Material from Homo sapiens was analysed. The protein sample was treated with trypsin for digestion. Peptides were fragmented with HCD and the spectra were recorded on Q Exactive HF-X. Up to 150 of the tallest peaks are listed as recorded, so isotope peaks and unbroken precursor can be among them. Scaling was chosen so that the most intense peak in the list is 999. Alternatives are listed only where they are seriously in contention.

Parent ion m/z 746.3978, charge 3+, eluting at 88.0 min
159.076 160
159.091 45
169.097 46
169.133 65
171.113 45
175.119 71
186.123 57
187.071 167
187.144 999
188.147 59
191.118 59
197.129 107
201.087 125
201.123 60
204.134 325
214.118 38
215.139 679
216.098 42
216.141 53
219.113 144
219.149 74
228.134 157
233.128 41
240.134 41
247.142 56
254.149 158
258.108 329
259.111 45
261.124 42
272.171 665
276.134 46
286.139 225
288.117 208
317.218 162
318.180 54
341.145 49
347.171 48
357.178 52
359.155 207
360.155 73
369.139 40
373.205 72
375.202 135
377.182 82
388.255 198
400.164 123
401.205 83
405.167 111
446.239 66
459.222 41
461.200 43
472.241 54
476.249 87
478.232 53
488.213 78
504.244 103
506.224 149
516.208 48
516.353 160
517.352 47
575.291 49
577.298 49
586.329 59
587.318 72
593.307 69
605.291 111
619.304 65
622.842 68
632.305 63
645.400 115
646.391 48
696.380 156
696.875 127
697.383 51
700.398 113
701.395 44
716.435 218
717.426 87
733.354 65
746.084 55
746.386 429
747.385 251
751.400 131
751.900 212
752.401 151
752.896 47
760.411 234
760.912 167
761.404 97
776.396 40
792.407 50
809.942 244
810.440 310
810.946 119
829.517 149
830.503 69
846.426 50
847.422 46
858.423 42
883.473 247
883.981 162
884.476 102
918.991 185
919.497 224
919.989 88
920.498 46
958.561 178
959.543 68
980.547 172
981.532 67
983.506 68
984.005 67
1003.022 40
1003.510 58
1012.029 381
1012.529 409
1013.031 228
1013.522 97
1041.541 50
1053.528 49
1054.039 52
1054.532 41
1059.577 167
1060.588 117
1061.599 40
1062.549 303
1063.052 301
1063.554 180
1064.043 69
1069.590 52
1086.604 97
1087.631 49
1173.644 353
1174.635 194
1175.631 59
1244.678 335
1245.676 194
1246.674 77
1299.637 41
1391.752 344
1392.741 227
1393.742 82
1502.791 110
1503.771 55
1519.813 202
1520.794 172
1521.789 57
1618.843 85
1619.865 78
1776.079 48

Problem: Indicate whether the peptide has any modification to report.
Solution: No, none.

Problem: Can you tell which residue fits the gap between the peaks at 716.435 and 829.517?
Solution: Gap: 113.082 | Match: leucine or isoleucine (L/I) | Residue mass: 113.084

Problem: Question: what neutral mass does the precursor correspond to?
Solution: 2236.172 Da, i.e. (m/z − 1.00728) × 3.

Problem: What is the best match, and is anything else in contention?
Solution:
* ITGEAFVQFASQELAEKALGK: confident

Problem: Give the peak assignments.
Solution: TG internal = 159.076, LG internal = 171.113, y2-18 = 186.123, GE internal = 187.071, a2 = 187.144, a2 isotope = 188.147, AF-28 internal = 191.118, b2-18 = 197.129, EA internal = 201.087, y2 = 204.134, b2 = 215.139, SQ internal = 216.098, b2 isotope = 216.141, AF internal = 219.113, FV-28 internal = 219.149, VQ internal = 228.134, FV internal = 247.142, b3-18 = 254.149, QE internal = 258.108, QE internal isotope = 259.111, QF internal = 276.134, TGE internal = 288.117, y3 = 317.218, AFV internal = 318.180, QFA internal = 347.171, TGEA internal = 359.155, a4 = 373.205, FVQ internal = 375.202, y4 = 388.255, b4 = 401.205, AFVQ internal = 446.239, b5 = 472.241, y5 = 516.353, y5 isotope = 517.352, y11(2+) = 587.318, b6 = 619.304, y12(2+) = 622.842, y6 = 645.400, y13(2+) = 696.380, y13(2+) isotope = 696.875, y13(2+) 2nd isotope = 697.383, y7 = 716.435, y14-18(2+) = 751.400, y14-17(2+) = 751.900, y14-17(2+) isotope = 752.401, y14-17(2+) 2nd isotope = 752.896, y14(2+) = 760.411, y14(2+) isotope = 760.912, y15(2+) = 809.942, y15(2+) isotope = 810.440, y15(2+) 2nd isotope = 810.946, y8 = 829.517, b8 = 846.426, y16(2+) = 883.473, y16(2+) isotope = 883.981, y16(2+) 2nd isotope = 884.476, y17(2+) = 918.991, y17(2+) isotope = 919.497, y9 = 958.561, y18(2+) = 983.506, y18(2+) isotope = 984.005, y19-18(2+) = 1003.022, y19-17(2+) = 1003.510, y19(2+) = 1012.029, y19(2+) isotope = 1012.529, y19(2+) 2nd isotope = 1013.031, y20-18(2+) = 1053.528, y20(2+) = 1062.549, y20(2+) isotope = 1063.052, y20(2+) 2nd isotope = 1063.554, y10-17 = 1069.590, y10 = 1086.604, y11 = 1173.644, y12 = 1244.678, y12 isotope = 1245.676, y12 2nd isotope = 1246.674, y13 = 1391.752, y14-17 = 1502.791, b14-18 = 1503.771, y14 = 1519.813

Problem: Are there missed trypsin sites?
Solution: 1 altogether: after K17.